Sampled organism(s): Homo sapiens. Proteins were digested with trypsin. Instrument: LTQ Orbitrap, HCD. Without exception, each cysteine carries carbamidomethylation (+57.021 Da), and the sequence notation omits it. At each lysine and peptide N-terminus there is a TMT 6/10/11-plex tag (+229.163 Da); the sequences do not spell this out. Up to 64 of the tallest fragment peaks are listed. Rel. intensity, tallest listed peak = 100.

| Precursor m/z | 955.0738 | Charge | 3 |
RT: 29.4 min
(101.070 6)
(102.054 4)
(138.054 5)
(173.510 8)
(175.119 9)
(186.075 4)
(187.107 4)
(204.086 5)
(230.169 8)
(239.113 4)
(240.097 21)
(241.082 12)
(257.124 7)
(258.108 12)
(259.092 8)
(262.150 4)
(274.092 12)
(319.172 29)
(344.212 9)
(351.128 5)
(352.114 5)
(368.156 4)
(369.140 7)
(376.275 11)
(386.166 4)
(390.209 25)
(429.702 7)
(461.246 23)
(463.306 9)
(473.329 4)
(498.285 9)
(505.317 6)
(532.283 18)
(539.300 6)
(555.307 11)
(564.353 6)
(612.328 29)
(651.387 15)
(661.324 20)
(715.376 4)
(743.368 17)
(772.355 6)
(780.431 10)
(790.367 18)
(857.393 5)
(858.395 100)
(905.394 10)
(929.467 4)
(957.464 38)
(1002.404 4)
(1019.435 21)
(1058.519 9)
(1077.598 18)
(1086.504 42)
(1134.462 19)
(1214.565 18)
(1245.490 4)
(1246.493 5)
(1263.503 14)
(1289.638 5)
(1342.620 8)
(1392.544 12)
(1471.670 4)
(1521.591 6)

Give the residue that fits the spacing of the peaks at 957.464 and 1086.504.
That is a gap of 129.040, so it matches glutamate (E) (residue mass 129.043).

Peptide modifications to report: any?
No modification to report.

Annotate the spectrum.
y(1) +R (175.119), y(2) +S (262.150), y(3) +G (319.172), y(4) +A (390.209), y(5) +A (461.246), y(6) +A (532.283), y(7) +E (661.324), y(8) +E (790.367), y(9) +D (905.394), y(10) +N (1019.435), y(11) +D (1134.462), y(12) +E (1263.503), y(13) +E (1392.544), y(14) +E (1521.591), b(2) +GG (344.212), b(4) +PG (498.285), b(5) +G (555.307), b(6) +G (612.328), b(7) +M (743.368), b(8) +D (858.395), b(9) +V (957.464), b(10) +E (1086.504), b(11) +Q (1214.565), b(12) +Q (1342.620), b(13) +E (1471.670), y(8)-H2O (772.355), y(10)-NH3 (1002.404), y(12)-H2O (1245.490), a(7) (715.376), a(9) (929.467), internal EQ-H2O (240.097), internal EE-H2O (241.082), internal QQ (257.124), internal EQ (258.108), internal EE (259.092), internal EQQ-H2O (368.156), internal EQQ (386.166), imm. Q (101.070), imm. E (102.054), cleaved tag (230.169), y(12)-H2O isotope (1246.493)

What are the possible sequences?
GGPGGGMDVEQQEEEDNDEEAAAGSR
Confidence in the match: 99%